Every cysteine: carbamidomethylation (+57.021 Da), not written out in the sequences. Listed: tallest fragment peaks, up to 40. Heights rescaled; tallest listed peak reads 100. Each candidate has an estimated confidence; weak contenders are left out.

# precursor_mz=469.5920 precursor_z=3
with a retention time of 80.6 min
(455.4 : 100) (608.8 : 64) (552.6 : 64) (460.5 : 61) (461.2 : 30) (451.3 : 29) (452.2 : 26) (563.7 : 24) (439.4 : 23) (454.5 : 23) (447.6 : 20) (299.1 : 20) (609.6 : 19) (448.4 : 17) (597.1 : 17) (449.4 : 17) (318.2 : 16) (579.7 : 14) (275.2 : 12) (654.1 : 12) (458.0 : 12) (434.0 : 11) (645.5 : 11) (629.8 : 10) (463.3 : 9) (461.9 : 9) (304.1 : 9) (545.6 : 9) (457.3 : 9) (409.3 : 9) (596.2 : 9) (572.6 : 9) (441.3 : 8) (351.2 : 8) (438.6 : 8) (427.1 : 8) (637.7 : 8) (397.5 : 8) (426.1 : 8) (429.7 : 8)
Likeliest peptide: not identified

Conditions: Source organism: Bacillus subtilis subsp. subtilis str. 168. Recorded for this sample: strain: 168 trp+; material: cells; extract: Lys-C digest; method: LTQ Orbitrap Elite, CID. Dissociation method: CID. The fragment scans are low resolution (about ±0.5 m/z).